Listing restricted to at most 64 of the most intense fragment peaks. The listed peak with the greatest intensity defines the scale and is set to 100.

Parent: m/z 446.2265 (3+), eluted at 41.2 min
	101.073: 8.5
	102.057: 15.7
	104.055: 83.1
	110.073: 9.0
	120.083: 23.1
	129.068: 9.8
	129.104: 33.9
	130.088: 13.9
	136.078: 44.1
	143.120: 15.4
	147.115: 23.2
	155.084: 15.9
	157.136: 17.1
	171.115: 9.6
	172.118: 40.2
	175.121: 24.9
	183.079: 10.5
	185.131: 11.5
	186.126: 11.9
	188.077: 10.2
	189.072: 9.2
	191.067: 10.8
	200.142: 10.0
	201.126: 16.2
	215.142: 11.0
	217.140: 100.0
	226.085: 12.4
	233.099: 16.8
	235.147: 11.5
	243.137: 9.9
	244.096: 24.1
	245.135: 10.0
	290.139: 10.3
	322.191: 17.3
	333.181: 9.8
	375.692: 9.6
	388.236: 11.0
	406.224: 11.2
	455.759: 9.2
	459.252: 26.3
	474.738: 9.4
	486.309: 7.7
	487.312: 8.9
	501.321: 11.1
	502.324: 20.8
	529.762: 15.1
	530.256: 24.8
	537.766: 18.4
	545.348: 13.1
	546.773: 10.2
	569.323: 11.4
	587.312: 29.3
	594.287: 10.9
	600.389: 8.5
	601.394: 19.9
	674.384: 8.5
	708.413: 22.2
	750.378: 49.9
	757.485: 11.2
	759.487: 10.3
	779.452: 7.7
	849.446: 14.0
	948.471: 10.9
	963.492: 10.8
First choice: MIENVYQHFR (0.99)
PTMs: none | Precursor mass error: +13.7 ppm | Matched intensity: 49% | Bonds covered: 8 of 9 | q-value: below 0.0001 | Residues whose order the peaks leave open: M1-I2
Annotation: 217.140 = a(2), 104.055 = imm M, 750.378 = y(5), 136.078 = imm Y, 587.312 = y(4), 459.252 = y(3), 175.121 = y(1), 244.096 = int EN, 120.083 = imm F, 537.766 = y(8)-H2O^2, 322.191 = y(2), 102.057 = imm E, 849.446 = y(6), 226.085 = int EN-H2O, 215.142 = int IE-CO, 963.492 = y(7), 546.773 = y(8)^2, 245.135 = b(2), 243.137 = int IE, 375.692 = y(5)^2, 110.073 = imm H, 101.073 = imm Q

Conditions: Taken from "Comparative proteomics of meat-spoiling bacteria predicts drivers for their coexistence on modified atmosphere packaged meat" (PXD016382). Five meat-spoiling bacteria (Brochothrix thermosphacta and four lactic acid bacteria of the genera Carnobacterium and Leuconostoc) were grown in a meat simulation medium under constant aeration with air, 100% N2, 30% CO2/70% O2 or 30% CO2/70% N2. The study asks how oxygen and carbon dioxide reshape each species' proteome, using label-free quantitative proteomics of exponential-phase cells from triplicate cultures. Recorded for this sample: material: bacterial cells; medium: meat simulation medium; time: exponential growth phase. Digestion enzyme: trypsin. How were the spectra acquired? On Q Exactive HF-X, using HCD.